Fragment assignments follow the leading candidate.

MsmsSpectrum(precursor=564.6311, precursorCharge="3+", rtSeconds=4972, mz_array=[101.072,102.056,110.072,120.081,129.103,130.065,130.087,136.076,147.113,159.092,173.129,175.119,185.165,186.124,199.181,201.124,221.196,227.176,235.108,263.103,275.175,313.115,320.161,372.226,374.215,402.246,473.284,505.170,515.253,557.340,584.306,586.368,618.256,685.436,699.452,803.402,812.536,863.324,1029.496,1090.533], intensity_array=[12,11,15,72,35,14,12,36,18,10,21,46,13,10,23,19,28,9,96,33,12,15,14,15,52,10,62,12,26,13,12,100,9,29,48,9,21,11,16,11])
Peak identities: 175.119 [y1]; 374.215 [y3]; 473.284 [y4]; 586.368 [y5]; 699.452 [y6]; 812.536 [y7]; 263.103 [b2]; 863.324 [b7-NH3]; 235.108 [a2]; 199.181 [internal-LL-CO]; 227.176 [internal-LL]; 505.170 [internal-DNQM[Oxidation]]; 101.072 [Q immonium]; 120.081 [F immonium]
Candidates, best first: {"DFIDNQM[Oxidation]LLLVAQR": "secure"}
Chemical formula: C74H122N20O23S
Explained intensity: 58%
Bond coverage: 7 of 13
Source protein: Protein phosphatase Slingshot homolog 3 (SSH3, Q8TE77)
Taxon: Homo sapiens
Observed mass: 1690.871 Da
Order taken from the database: D1-F2, I3-M7, A12-Q13

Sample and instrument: In terms of species, the sample is from Homo sapiens. Proteolysis: trypsin. Fragmented using HCD.